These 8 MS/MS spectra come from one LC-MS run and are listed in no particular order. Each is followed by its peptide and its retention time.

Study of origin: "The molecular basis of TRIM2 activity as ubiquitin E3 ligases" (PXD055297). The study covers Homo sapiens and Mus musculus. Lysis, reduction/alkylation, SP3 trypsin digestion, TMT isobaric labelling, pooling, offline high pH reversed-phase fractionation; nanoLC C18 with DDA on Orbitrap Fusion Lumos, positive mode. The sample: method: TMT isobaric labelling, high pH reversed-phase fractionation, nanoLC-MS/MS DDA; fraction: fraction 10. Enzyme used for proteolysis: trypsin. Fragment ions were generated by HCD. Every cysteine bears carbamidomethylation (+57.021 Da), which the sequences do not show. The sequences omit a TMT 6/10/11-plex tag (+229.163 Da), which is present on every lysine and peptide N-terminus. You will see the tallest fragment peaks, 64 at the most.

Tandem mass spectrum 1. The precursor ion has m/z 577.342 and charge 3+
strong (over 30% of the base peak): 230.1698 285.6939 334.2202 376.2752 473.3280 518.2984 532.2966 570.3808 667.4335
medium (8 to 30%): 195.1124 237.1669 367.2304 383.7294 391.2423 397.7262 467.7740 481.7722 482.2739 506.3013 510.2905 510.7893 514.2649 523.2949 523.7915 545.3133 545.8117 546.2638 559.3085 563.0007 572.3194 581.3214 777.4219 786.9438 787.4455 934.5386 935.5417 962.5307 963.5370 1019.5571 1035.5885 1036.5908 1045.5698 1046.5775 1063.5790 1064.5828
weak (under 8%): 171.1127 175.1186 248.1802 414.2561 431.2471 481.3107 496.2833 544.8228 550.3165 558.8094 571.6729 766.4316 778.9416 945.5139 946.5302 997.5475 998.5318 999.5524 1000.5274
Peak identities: 376.2752 [y1+ +K], 473.3280 [y2+ +P], 237.1669 [y2++], 570.3808 [y3+ +P], 285.6939 [y3++], 667.4335 [y4+ +P], 334.2202 [y4++], 367.2304 [b1+ +H], 397.7262 [b5++], 962.5307 [b7+ +PA], 481.7722 [b7++], 1063.5790 [b8+ +T], 532.2966 [b8++], 506.3013 [b2-NH3+], 777.4219 [b5-NH3+], 945.5139 [b7-NH3+], 1045.5698 [b8-H2O+], 523.2949 [b8-H2O++], 934.5386 [a7+], 1035.5885 [a8+], 195.1124 [internal PP], 230.1698 [intact tag], 482.2739 [b7++ iso1], 963.5370 [b7+ iso1], 1046.5775 [b8-H2O+ iso1]
Candidates:
  HRPSSPATPPPK [secure, 99%]
Eluted at 18.2 min

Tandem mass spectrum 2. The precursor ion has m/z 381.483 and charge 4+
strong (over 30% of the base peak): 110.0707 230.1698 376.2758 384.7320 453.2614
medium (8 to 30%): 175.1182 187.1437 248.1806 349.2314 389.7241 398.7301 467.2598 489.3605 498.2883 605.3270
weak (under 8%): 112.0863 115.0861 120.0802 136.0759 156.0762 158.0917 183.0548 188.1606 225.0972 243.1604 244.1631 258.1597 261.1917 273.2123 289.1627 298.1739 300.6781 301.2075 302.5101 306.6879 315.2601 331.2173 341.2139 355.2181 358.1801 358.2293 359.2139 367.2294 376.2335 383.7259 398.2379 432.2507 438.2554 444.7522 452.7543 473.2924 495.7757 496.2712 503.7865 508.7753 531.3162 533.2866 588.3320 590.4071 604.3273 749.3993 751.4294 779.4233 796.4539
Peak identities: 376.2758 [y1+ +K], 489.3605 [y2+ +L], 590.4071 [y3+ +T], 243.1604 [y4+++ +H], 359.2139 [b1+ +E], 258.1597 [b2++ +R], 306.6879 [b3++ +P], 355.2181 [b4++ +P], 796.4539 [b5+ +S], 398.7301 [b5++], 467.2598 [b6++ +H], 498.2883 [b2-NH3+], 298.1739 [b3-NH3++], 779.4233 [b5-NH3+], 389.7241 [b5-H2O++], 508.7753 [b7-H2O++], 331.2173 [a1+], 225.0972 [internal SH], 110.0707 [H immonium], 112.0863 [R-NH3 immonium], 230.1698 [intact tag]
Candidates:
  ERPPSHTLK [secure, 99%]
Eluted at 19.6 min

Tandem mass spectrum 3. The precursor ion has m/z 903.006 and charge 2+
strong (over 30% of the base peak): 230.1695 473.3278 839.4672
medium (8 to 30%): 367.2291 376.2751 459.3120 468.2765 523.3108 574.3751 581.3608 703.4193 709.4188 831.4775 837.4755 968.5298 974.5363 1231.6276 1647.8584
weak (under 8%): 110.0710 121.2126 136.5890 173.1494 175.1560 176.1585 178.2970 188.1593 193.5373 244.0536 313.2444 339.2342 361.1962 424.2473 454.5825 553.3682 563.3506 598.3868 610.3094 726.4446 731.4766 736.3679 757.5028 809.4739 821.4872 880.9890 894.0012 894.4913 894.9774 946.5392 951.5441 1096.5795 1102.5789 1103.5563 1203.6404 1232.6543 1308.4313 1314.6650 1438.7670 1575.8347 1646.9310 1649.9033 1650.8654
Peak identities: 376.2751 [y1+ +K], 473.3278 [y2+ +P], 574.3751 [y3+ +T], 703.4193 [y4+ +E], 831.4775 [y5+ +Q], 968.5298 [y6+ +H], 367.2291 [b1+ +H], 468.2765 [b2+ +T], 581.3608 [b3+ +L], 709.4188 [b4+ +Q], 837.4755 [b5+ +Q], 974.5363 [b6+ +H], 1231.6276 [b8+ +QE], 563.3506 [b3-H2O+], 1314.6650 [b9-H2O+], 339.2342 [a1+], 553.3682 [a3+], 946.5392 [a6+], 1203.6404 [a8+], 894.0012 [parent-H2O++], 894.4913 [parent-NH3++], 110.0710 [H immonium], 230.1695 [intact tag]
Candidates:
  HTLQQHQETPK [secure, 99%]
Eluted at 17.6 min

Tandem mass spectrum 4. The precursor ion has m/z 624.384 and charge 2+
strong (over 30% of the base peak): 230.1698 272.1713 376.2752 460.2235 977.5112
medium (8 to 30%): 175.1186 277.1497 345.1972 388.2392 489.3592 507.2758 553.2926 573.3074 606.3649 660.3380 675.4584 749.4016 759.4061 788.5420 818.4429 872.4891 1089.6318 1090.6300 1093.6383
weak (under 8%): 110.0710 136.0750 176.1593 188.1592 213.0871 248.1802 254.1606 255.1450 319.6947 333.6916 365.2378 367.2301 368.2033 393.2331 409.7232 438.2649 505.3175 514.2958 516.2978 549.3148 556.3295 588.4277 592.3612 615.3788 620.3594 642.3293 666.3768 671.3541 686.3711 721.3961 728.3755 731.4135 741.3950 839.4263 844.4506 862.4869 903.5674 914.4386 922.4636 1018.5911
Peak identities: 376.2752 [y1+ +K], 489.3592 [y2+ +I], 588.4277 [y3+ +V], 675.4584 [y4+ +S], 788.5420 [y5+ +I], 903.5674 [y6+ +D], 345.1972 [b1+ +D], 460.2235 [b2+ +D], 573.3074 [b3+ +I], 660.3380 [b4+ +S], 759.4061 [b5+ +V], 872.4891 [b6+ +I], 642.3293 [b4-H2O+], 741.3950 [b5-H2O+], 731.4135 [a5+], 615.3788 [parent-H2O++], 230.1698 [intact tag]
Candidates:
  DDISVIK [secure, 99%]
Eluted at 52.8 min

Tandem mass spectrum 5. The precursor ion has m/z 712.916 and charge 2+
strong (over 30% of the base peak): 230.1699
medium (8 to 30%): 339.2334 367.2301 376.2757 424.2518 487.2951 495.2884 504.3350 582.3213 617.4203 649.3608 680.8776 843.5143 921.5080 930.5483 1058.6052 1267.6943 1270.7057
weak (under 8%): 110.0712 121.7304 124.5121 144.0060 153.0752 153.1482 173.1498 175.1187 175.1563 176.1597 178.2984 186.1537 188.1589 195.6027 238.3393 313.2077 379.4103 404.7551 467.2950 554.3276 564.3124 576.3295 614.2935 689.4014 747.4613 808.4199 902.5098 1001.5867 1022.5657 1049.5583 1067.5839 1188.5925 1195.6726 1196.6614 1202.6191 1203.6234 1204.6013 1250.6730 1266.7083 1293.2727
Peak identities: 376.2757 [y1+ +K], 504.3350 [y2+ +Q], 617.4203 [y3+ +L], 843.5143 [y5+ +PE], 930.5483 [y6+ +S], 1001.5867 [y7+ +A], 1058.6052 [y8+ +G], 367.2301 [b1+ +H], 424.2518 [b2+ +G], 495.2884 [b3+ +A], 582.3213 [b4+ +S], 808.4199 [b6+ +PE], 921.5080 [b7+ +L], 1049.5583 [b8+ +Q], 564.3124 [b4-H2O+], 339.2334 [a1+], 467.2950 [a3+], 554.3276 [a4+], 110.0712 [H immonium], 230.1699 [intact tag]
Candidates:
  HGASPELQK [secure, 99%]
Eluted at 23.3 min

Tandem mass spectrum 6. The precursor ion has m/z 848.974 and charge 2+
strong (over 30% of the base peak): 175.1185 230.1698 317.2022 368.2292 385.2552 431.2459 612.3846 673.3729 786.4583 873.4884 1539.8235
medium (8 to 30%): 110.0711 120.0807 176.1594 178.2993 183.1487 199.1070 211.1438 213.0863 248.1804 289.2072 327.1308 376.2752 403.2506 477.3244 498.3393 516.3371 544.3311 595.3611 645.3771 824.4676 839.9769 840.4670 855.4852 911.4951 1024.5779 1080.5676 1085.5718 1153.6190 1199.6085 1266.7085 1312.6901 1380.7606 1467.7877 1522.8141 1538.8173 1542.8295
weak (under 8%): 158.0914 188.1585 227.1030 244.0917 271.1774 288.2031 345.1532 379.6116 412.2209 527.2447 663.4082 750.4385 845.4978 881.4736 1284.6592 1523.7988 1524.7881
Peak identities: 175.1185 [y1+ +R], 288.2031 [y2+ +L], 385.2552 [y3+ +P], 498.3393 [y4+ +L], 612.3846 [y5+ +N], 824.4676 [y7+ +PD], 911.4951 [y8+ +S], 1024.5779 [y9+ +L], 1153.6190 [y10+ +E], 1266.7085 [y11+ +L], 1380.7606 [y12+ +N], 317.2022 [b1+ +S], 431.2459 [b2+ +N], 544.3311 [b3+ +L], 673.3729 [b4+ +E], 786.4583 [b5+ +L], 873.4884 [b6+ +S], 1085.5718 [b8+ +PD], 1199.6085 [b9+ +N], 1312.6901 [b10+ +L], 1522.8141 [b12+ +PL], 158.0914 [y1-NH3+], 271.1774 [y2-NH3+], 368.2292 [y3-NH3+], 595.3611 [y5-NH3+], 855.4852 [b6-H2O+], 289.2072 [a1+], 403.2506 [a2+], 516.3371 [a3+], 645.3771 [a4+], 845.4978 [a6+], 839.9769 [parent-H2O++], 840.4670 [parent-NH3++], 183.1487 [internal LP-CO], 211.1438 [internal LP], 213.0863 [internal PD], 327.1308 [internal PDN], 230.1698 [intact tag]
Candidates:
  SNLELSPDNLPLR [secure, 99%]
Eluted at 69.3 min

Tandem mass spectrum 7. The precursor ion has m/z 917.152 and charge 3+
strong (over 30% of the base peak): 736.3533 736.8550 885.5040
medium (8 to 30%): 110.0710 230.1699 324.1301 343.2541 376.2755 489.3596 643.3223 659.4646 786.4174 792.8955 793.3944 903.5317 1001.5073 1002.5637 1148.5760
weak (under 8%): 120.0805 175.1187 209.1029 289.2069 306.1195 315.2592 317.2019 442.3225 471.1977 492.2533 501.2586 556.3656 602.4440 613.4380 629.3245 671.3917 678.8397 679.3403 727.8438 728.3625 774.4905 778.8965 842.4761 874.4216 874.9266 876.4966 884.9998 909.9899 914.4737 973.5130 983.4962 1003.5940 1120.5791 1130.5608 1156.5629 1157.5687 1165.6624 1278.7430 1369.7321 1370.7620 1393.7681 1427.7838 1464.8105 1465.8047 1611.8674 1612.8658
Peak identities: 376.2755 [y1+ +K], 489.3596 [y2+ +I], 602.4440 [y3+ +L], 659.4646 [y4+ +G], 774.4905 [y5+ +D], 903.5317 [y6+ +E], 1165.6624 [y8+ +YV], 1278.7430 [y9+ +L], 1393.7681 [y10+ +D], 1464.8105 [y11+ +A], 343.2541 [b1+ +I], 442.3225 [b2+ +V], 556.3656 [b3+ +N], 671.3917 [b4+ +D], 786.4174 [b5+ +D], 914.4737 [b6+ +Q], 1001.5073 [b7+ +S], 1148.5760 [b8+ +F], 643.3223 [b9++ +H], 678.8397 [b10++ +A], 736.3533 [b11++ +D], 792.8955 [b12++ +L], 874.4216 [b13++ +Y], 973.5130 [y15-H2O++], 983.4962 [b7-H2O+], 1130.5608 [b8-H2O+], 727.8438 [b11-NH3++], 315.2592 [a1+], 1120.5791 [a8+], 209.1029 [internal HA], 324.1301 [internal HAD], 471.1977 [internal FHAD], 110.0710 [H immonium], 120.0805 [F immonium], 230.1699 [intact tag], 679.3403 [b10++ iso1], 736.8550 [b11++ iso1], 793.3944 [b12++ iso1], 874.9266 [b13++ iso1], 1465.8047 [y11+ iso1]
Candidates:
  IVNDDQSFHADLYVEDGLIK [secure, 99%]
Eluted at 83.6 min

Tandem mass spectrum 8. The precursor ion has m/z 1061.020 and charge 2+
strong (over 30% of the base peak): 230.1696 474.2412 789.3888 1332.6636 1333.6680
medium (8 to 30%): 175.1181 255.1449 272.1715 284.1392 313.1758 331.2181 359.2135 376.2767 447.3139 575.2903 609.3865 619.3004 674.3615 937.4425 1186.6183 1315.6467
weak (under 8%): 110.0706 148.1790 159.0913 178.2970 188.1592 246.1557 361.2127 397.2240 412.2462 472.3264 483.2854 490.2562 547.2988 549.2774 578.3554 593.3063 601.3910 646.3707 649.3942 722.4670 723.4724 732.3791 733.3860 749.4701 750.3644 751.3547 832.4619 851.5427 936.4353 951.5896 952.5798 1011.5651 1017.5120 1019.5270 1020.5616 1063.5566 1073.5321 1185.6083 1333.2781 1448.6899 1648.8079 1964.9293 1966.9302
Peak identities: 175.1181 [y1+ +R], 272.1715 [y2+ +P], 549.2774 [y4+ +NY], 750.3644 [y6+ +SN], 936.4353 [y7+ +W], 1332.6636 [y10+ +PWL], 359.2135 [b1+ +E], 474.2412 [b2+ +D], 575.2903 [b3+ +T], 674.3615 [b4+ +V], 789.3888 [b5+ +D], 1185.6083 [b8+ +PWL], 255.1449 [y2-NH3+], 1315.6467 [y10-NH3+], 331.2181 [a1+], 547.2988 [a3+], 284.1392 [internal PW], 397.2240 [internal PWL], 159.0913 [W immonium], 230.1696 [intact tag]
Candidates:
  EDTVDPWLWSNNYPR [secure, 99%]
Eluted at 82.9 min